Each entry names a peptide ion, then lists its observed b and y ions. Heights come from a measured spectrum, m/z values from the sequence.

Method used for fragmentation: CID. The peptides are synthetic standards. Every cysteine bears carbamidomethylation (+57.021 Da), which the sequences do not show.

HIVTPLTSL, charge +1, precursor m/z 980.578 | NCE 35
Masse 320.182, Int. 2 [y3]
Masse 433.266, Int. 71 [y4]
Masse 451.266, Int. 37 [b4]
Masse 530.318, Int. 100 [y5]
Masse 548.319, Int. 2 [b5]
Masse 631.366, Int. 61 [y6]
Masse 661.403, Int. 58 [b6]
Masse 730.435, Int. 20 [y7]
Masse 762.451, Int. 84 [b7]
Masse 843.519, Int. 11 [y8]
Masse 849.483, Int. 82 [b8]

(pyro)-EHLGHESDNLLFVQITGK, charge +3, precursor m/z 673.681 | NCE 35
Masse 204.134, Int. 2 [y2]
Masse 305.182, Int. 3 [y3]
Masse 323.200, Int. 1 [y6 2+]
Masse 362.182, Int. 1 [b3]
Masse 396.734, Int. 5 [y7 2+]
Masse 418.266, Int. 5 [y4]
Masse 419.204, Int. 1 [b4]
Masse 444.186, Int. 1 [b8 2+]
Masse 453.276, Int. 5 [y8 2+]
Masse 501.207, Int. 31 [b9 2+]
Masse 509.818, Int. 1 [y9 2+]
Masse 546.325, Int. 13 [y5]
Masse 556.263, Int. 2 [b5]
Masse 557.749, Int. 100 [b10 2+]
Masse 614.291, Int. 28 [b11 2+]
Masse 624.353, Int. 1 [y11 2+]
Masse 645.393, Int. 30 [y6]
Masse 667.869, Int. 2 [y12 2+]
Masse 685.305, Int. 1 [b6]
Masse 687.826, Int. 10 [b12 2+]
Masse 732.391, Int. 2 [y13 2+]
Masse 737.360, Int. 9 [b13 2+]
Masse 792.461, Int. 67 [y7]
Masse 801.389, Int. 10 [b14 2+]
Masse 829.431, Int. 2 [y15 2+]
Masse 857.931, Int. 13 [b15 2+]
Masse 885.973, Int. 2 [y16 2+]
Masse 887.364, Int. 3 [b8]
Masse 905.545, Int. 20 [y8]
Masse 908.455, Int. 19 [b16 2+]
Masse 1001.407, Int. 7 [b9]
Masse 1114.491, Int. 12 [b10]
Masse 1227.575, Int. 6 [b11]

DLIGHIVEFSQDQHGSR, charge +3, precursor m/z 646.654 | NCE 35
Masse 229.118, Int. 13 [b2]
Masse 262.151, Int. 2 [y2]
Masse 319.172, Int. 10 [y3]
Masse 342.202, Int. 4 [b3]
Masse 350.162, Int. 2 [y6 2+]
Masse 399.224, Int. 2 [b4]
Masse 414.191, Int. 2 [y7 2+]
Masse 439.243, Int. 1 [b8 2+]
Masse 456.231, Int. 12 [y4]
Masse 457.707, Int. 10 [y8 2+]
Masse 512.777, Int. 3 [b9 2+]
Masse 531.242, Int. 21 [y9 2+]
Masse 536.283, Int. 14 [b5]
Masse 556.293, Int. 3 [b10 2+]
Masse 584.290, Int. 10 [y5]
Masse 595.763, Int. 8 [y10 2+]
Masse 677.836, Int. 2 [b12 2+]
Masse 699.317, Int. 13 [y6]
Masse 701.839, Int. 31 [y12 2+]
Masse 748.435, Int. 8 [b7]
Masse 770.369, Int. 26 [y13 2+]
Masse 798.879, Int. 100 [y14 2+]
Masse 810.394, Int. 8 [b14 2+]
Masse 827.375, Int. 8 [y7]
Masse 838.905, Int. 2 [b15 2+]
Masse 855.421, Int. 47 [y15 2+]
Masse 877.478, Int. 13 [b8]
Masse 882.421, Int. 2 [b16 2+]
Masse 914.407, Int. 7 [y8]
Masse 1024.546, Int. 6 [b9]
Masse 1061.476, Int. 5 [y9]
Masse 1111.578, Int. 2 [b10]
Masse 1190.518, Int. 3 [y10]
Masse 1289.587, Int. 3 [y11]
Masse 1354.664, Int. 4 [b12]

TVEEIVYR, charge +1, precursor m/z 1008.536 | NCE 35
Masse 330.166, Int. 3 [b3]
Masse 338.182, Int. 4 [y2]
Masse 437.251, Int. 13 [y3]
Masse 459.209, Int. 26 [b4]
Masse 550.335, Int. 66 [y4]
Masse 572.293, Int. 14 [b5]
Masse 671.361, Int. 10 [b6]
Masse 679.377, Int. 100 [y5]
Masse 808.420, Int. 7 [y6]
Masse 834.424, Int. 3 [b7]
Masse 907.488, Int. 5 [y7]

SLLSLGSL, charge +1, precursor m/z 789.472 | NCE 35
Masse 276.155, Int. 6 [y3]
Masse 314.207, Int. 5 [b3]
Masse 389.239, Int. 23 [y4]
Masse 401.239, Int. 13 [b4]
Masse 476.271, Int. 62 [y5]
Masse 514.324, Int. 51 [b5]
Masse 571.345, Int. 47 [b6]
Masse 589.356, Int. 43 [y6]
Masse 658.377, Int. 100 [b7]
Masse 702.440, Int. 2 [y7]

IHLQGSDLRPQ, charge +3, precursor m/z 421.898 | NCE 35
Masse 147.076, Int. 14 [y1]
Masse 244.129, Int. 77 [y2]
Masse 246.650, Int. 3 [b4 2+]
Masse 251.150, Int. 20 [b2]
Masse 257.161, Int. 26 [y4 2+]
Masse 275.161, Int. 9 [b5 2+]
Masse 314.674, Int. 37 [y5 2+]
Masse 318.677, Int. 54 [b6 2+]
Masse 358.190, Int. 17 [y6 2+]
Masse 364.234, Int. 11 [b3]
Masse 376.190, Int. 100 [b7 2+]
Masse 386.701, Int. 23 [y7 2+]
Masse 400.230, Int. 94 [y3]
Masse 432.732, Int. 31 [b8 2+]
Masse 450.730, Int. 3 [y8 2+]
Masse 492.293, Int. 29 [b4]
Masse 507.272, Int. 9 [y9 2+]
Masse 510.783, Int. 94 [b9 2+]
Masse 513.314, Int. 86 [y4]
Masse 549.314, Int. 20 [b5]
Masse 559.309, Int. 23 [b10 2+]
Masse 628.341, Int. 86 [y5]
Masse 636.346, Int. 17 [b6]
Masse 751.373, Int. 23 [b7]

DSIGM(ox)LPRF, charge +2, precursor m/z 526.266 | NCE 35
Masse 166.086, Int. 12 [y1]
Masse 203.066, Int. 5 [b2]
Masse 266.666, Int. 7 [y4 2+]
Masse 316.150, Int. 9 [b3]
Masse 322.187, Int. 11 [y2]
Masse 340.183, Int. 3 [y5 2+]
Masse 368.694, Int. 5 [y6 2+]
Masse 373.172, Int. 7 [b4]
Masse 419.240, Int. 100 [y3]
Masse 425.236, Int. 91 [y7 2+]
Masse 443.726, Int. 49 [b8 2+]
Masse 468.752, Int. 13 [y8 2+]
Masse 520.207, Int. 5 [b5]
Masse 532.324, Int. 25 [y4]
Masse 633.291, Int. 35 [b6]
Masse 679.360, Int. 20 [y5]
Masse 730.344, Int. 4 [b7]
Masse 736.381, Int. 97 [y6]
Masse 849.465, Int. 7 [y7]
Masse 886.445, Int. 16 [b8]

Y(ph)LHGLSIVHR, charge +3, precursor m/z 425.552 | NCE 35
Masse 156.593, Int. 10 [y2 2+]
Masse 175.119, Int. 12 [y1]
Masse 206.127, Int. 25 [y3 2+]
Masse 247.594, Int. 1 [b3 2+]
Masse 262.669, Int. 12 [y4 2+]
Masse 276.104, Int. 2 [b4 2+]
Masse 306.185, Int. 8 [y5 2+]
Masse 312.178, Int. 59 [y2]
Masse 332.646, Int. 2 [b5 2+]
Masse 357.121, Int. 8 [b2]
Masse 362.727, Int. 7 [y6 2+]
Masse 376.162, Int. 10 [b6 2+]
Masse 391.238, Int. 19 [y7 2+]
Masse 411.246, Int. 100 [y3]
Masse 459.767, Int. 17 [y8 2+]
Masse 482.239, Int. 3 [b8 2+]
Masse 494.180, Int. 6 [b3]
Masse 516.309, Int. 2 [y9 2+]
Masse 524.330, Int. 11 [y4]
Masse 550.768, Int. 5 [b9 2+]
Masse 551.201, Int. 8 [b4]
Masse 611.362, Int. 5 [y5]
Masse 664.285, Int. 13 [b5]
Masse 724.446, Int. 2 [y6]
Masse 751.317, Int. 22 [b6]
Masse 864.402, Int. 11 [b7]
Masse 963.470, Int. 3 [b8]

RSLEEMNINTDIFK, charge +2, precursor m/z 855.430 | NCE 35
Masse 244.140, Int. 2 [b2]
Masse 294.181, Int. 23 [y2]
Masse 357.224, Int. 4 [b3]
Masse 407.265, Int. 20 [y3]
Masse 482.759, Int. 2 [y8 2+]
Masse 486.267, Int. 13 [b4]
Masse 487.242, Int. 6 [b8 2+]
Masse 522.292, Int. 7 [y4]
Masse 544.264, Int. 3 [b9 2+]
Masse 594.788, Int. 9 [b10 2+]
Masse 612.800, Int. 3 [y10 2+]
Masse 615.310, Int. 20 [b5]
Masse 623.340, Int. 10 [y5]
Masse 652.301, Int. 13 [b11 2+]
Masse 677.321, Int. 4 [y11 2+]
Masse 708.843, Int. 8 [b12 2+]
Masse 733.863, Int. 4 [y12 2+]
Masse 737.383, Int. 18 [y6]
Masse 746.350, Int. 18 [b6]
Masse 777.379, Int. 2 [y13 2+]
Masse 782.377, Int. 6 [b13 2+]
Masse 860.393, Int. 15 [b7]
Masse 964.510, Int. 8 [y8]
Masse 973.477, Int. 49 [b8]
Masse 1087.520, Int. 19 [b9]
Masse 1095.550, Int. 14 [y9]
Masse 1188.568, Int. 12 [b10]
Masse 1224.593, Int. 12 [y10]
Masse 1303.595, Int. 100 [b11]
Masse 1353.635, Int. 2 [y11]
Masse 1416.679, Int. 71 [b12]
Masse 1466.720, Int. 2 [y12]
Masse 1553.752, Int. 6 [y13]
Masse 1563.747, Int. 33 [b13]

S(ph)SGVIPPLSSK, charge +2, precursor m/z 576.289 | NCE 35
Masse 234.145, Int. 1 [y2]
Masse 255.038, Int. 2 [b2]
Masse 312.059, Int. 2 [b3]
Masse 314.687, Int. 2 [y6 2+]
Masse 321.177, Int. 3 [y3]
Masse 411.128, Int. 21 [b4]
Masse 420.763, Int. 1 [y8 2+]
Masse 434.261, Int. 1 [y4]
Masse 524.212, Int. 41 [b5]
Masse 531.314, Int. 3 [y5]
Masse 628.366, Int. 100 [y6]
Masse 741.451, Int. 43 [y7]
Masse 831.401, Int. 2 [b8]
Masse 840.519, Int. 3 [y8]
Masse 897.540, Int. 2 [y9]
Masse 918.433, Int. 1 [b9]
Masse 1005.465, Int. 2 [b10]

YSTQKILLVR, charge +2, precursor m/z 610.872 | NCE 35
Masse 175.119, Int. 7 [y1]
Masse 251.103, Int. 13 [b2]
Masse 274.187, Int. 16 [y2]
Masse 304.656, Int. 1 [b5 2+]
Masse 352.150, Int. 6 [b3]
Masse 361.198, Int. 2 [b6 2+]
Masse 371.271, Int. 8 [y6 2+]
Masse 387.271, Int. 37 [y3]
Masse 417.740, Int. 2 [b7 2+]
Masse 435.300, Int. 11 [y7 2+]
Masse 474.282, Int. 3 [b8 2+]
Masse 480.209, Int. 18 [b4]
Masse 485.824, Int. 100 [y8 2+]
Masse 500.355, Int. 98 [y4]
Masse 523.816, Int. 5 [b9 2+]
Masse 529.340, Int. 72 [y9 2+]
Masse 613.440, Int. 14 [y5]
Masse 721.388, Int. 32 [b6]
Masse 741.535, Int. 91 [y6]
Masse 834.472, Int. 19 [b7]
Masse 869.593, Int. 48 [y7]
Masse 947.556, Int. 12 [b8]
Masse 970.641, Int. 21 [y8]
Masse 1046.625, Int. 22 [b9]
Masse 1057.673, Int. 4 [y9]

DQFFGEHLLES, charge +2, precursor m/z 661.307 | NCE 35
Masse 235.092, Int. 8 [y2]
Masse 244.093, Int. 14 [b2]
Masse 348.177, Int. 2 [y3]
Masse 391.161, Int. 15 [b3]
Masse 392.695, Int. 2 [y7 2+]
Masse 461.261, Int. 2 [y4]
Masse 487.722, Int. 3 [b8 2+]
Masse 538.230, Int. 13 [b4]
Masse 539.764, Int. 4 [y9 2+]
Masse 544.264, Int. 16 [b9 2+]
Masse 595.251, Int. 29 [b5]
Masse 598.320, Int. 7 [y5]
Masse 603.793, Int. 3 [y10 2+]
Masse 608.785, Int. 100 [b10 2+]
Masse 724.294, Int. 4 [b6]
Masse 727.362, Int. 2 [y6]
Masse 784.384, Int. 21 [y7]
Masse 861.353, Int. 5 [b7]
Masse 931.452, Int. 21 [y8]
Masse 974.437, Int. 13 [b8]
Masse 1078.520, Int. 25 [y9]
Masse 1087.521, Int. 68 [b9]
Masse 1216.563, Int. 3 [b10]

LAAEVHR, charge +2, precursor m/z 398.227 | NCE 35
Masse 175.119, Int. 12 [y1]
Masse 185.128, Int. 34 [b2]
Masse 256.166, Int. 6 [b3]
Masse 270.648, Int. 3 [y4 2+]
Masse 306.167, Int. 99 [y5 2+]
Masse 312.178, Int. 18 [y2]
Masse 341.685, Int. 45 [y6 2+]
Masse 385.208, Int. 10 [b4]
Masse 411.246, Int. 29 [y3]
Masse 484.277, Int. 5 [b5]
Masse 540.289, Int. 30 [y4]
Masse 611.326, Int. 100 [y5]
Masse 621.336, Int. 12 [b6]
Masse 682.363, Int. 16 [y6]